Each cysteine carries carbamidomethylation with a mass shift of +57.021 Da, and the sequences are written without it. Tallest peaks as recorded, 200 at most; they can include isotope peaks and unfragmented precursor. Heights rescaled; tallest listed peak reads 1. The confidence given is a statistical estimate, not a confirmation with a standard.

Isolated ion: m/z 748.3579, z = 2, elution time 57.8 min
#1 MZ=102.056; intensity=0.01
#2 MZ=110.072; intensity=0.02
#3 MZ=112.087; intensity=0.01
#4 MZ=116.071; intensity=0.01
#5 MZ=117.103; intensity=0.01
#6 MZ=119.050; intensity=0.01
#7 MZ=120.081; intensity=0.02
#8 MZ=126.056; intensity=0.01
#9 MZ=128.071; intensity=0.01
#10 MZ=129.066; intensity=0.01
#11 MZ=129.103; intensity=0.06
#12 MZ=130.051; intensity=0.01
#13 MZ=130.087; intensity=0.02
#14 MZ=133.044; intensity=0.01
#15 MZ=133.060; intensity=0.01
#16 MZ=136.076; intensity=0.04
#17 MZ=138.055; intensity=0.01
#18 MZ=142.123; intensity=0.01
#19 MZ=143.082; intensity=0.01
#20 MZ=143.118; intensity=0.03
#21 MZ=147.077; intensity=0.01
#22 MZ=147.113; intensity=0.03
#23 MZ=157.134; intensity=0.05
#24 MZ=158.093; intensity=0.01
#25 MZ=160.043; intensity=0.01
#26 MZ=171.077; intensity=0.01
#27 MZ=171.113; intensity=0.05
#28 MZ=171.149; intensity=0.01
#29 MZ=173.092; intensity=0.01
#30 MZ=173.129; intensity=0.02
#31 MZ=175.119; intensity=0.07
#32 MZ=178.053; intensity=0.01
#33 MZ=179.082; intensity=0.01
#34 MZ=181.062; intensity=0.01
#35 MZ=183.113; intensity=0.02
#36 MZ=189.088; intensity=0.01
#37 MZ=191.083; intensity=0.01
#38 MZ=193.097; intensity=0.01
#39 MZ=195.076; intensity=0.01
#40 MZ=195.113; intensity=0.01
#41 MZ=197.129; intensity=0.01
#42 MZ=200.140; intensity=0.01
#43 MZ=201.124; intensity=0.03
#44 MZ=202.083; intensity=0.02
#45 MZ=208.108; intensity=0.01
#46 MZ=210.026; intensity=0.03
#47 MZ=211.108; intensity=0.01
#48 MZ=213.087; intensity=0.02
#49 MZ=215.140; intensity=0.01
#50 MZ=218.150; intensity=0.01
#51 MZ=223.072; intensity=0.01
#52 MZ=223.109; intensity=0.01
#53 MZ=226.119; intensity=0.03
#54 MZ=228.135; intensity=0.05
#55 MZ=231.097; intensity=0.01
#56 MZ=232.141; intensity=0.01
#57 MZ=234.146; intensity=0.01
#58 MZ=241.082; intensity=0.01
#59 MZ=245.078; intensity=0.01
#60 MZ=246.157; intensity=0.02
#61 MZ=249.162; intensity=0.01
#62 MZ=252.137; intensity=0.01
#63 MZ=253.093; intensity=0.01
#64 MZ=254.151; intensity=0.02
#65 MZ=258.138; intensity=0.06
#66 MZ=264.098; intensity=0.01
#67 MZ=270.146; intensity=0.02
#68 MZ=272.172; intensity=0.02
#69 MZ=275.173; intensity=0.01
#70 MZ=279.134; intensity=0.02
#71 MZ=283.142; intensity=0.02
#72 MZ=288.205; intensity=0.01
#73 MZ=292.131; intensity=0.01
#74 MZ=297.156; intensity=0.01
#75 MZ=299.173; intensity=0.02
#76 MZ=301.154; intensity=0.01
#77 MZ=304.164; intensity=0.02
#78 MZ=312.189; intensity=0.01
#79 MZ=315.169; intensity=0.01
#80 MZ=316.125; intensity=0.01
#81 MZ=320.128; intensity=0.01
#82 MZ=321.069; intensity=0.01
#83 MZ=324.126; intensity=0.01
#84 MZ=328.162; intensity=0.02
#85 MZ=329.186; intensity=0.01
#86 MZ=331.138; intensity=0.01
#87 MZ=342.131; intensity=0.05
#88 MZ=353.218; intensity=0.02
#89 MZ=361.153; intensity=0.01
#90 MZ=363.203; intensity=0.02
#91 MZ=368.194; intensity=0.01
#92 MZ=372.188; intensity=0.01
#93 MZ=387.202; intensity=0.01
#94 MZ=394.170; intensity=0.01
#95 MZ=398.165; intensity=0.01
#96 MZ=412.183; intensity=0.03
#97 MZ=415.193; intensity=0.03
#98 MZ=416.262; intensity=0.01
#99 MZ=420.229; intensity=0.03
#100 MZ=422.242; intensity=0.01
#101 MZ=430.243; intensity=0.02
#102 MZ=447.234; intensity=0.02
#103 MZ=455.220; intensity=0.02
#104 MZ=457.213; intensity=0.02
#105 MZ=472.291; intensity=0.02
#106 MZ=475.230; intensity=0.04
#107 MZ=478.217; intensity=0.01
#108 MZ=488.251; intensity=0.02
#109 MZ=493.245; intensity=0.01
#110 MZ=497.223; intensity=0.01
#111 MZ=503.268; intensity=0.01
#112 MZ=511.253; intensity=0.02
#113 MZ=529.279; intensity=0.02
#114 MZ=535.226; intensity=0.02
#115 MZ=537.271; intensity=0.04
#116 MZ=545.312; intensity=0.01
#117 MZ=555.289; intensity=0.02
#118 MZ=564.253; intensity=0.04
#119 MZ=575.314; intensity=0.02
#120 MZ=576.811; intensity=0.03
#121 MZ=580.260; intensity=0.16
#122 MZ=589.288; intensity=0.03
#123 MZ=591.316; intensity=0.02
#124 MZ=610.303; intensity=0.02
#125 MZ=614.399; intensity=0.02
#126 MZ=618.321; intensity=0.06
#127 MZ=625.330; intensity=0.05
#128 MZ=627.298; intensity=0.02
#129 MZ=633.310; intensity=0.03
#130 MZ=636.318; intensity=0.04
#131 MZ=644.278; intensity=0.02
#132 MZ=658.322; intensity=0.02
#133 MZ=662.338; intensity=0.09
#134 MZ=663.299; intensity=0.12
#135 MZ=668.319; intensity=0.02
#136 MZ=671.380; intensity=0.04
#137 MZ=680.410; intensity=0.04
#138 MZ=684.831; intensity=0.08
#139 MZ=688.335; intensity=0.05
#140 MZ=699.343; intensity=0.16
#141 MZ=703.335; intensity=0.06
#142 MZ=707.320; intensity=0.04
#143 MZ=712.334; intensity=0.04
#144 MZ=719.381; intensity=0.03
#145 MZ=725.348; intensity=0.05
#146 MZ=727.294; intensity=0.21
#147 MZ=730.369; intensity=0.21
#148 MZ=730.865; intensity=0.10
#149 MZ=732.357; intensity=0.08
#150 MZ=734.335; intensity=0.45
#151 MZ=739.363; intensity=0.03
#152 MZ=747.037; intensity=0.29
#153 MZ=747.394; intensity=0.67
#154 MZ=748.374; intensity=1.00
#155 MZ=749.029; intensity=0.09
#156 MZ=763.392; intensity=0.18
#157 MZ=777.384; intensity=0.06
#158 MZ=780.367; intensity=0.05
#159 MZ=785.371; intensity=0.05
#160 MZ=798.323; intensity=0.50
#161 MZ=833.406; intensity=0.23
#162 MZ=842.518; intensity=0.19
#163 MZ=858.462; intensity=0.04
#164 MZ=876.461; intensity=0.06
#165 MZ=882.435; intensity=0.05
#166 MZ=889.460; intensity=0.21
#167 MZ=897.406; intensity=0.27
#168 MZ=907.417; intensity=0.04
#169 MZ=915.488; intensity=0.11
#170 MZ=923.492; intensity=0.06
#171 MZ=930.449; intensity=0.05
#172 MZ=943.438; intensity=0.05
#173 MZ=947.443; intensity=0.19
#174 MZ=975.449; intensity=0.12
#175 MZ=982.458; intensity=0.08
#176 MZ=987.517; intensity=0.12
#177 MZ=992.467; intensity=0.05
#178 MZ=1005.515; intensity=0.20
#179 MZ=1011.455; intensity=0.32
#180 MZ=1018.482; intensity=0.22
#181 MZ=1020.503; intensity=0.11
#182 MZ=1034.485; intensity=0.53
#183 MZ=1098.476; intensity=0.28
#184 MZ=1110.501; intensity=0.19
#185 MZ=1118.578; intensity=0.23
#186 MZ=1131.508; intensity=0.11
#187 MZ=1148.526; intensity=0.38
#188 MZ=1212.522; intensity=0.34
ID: VALNSNVAM(ox)CCIK
Match confidence: near certain
Modified residues: oxidation on M9
Elemental formula: C60H106N18O20S3
Error: +1.3 ppm
Share of listed intensity explained: 32%
Cleavages seen: 9 of 12
Precursor neutral mass: 1494.701 Da
Matched peaks: 129.103 (y1-H2O), 130.087 (y1-NH3), 133.044 (imm. C(cam)), 143.118 (a2), 147.113 (y1), 171.113 (b2), 283.142 (int SNV-H2O), 297.156 (int LNS-H2O), 299.173 (int ALN), 301.154 (int SNV), 315.169 (int LNS), 316.125 (int NSN), 372.188 (int SNVA), 415.193 (int NSNV), 420.229 (y3), 580.260 (y4), 663.299 (y11^2), 727.294 (y5), 734.335 (y6-CH4SO), 833.406 (y7-CH4SO), 897.406 (y7), 947.443 (y8-CH4SO), 1011.455 (y8), 1034.485 (y9-CH4SO), 1098.476 (y9), 1148.526 (y10-CH4SO), 1212.522 (y10)

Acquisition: Species in the dataset: Homo sapiens and Toxoplasma gondii RH. Digestion was done with trypsin. Measured on Q Exactive HF.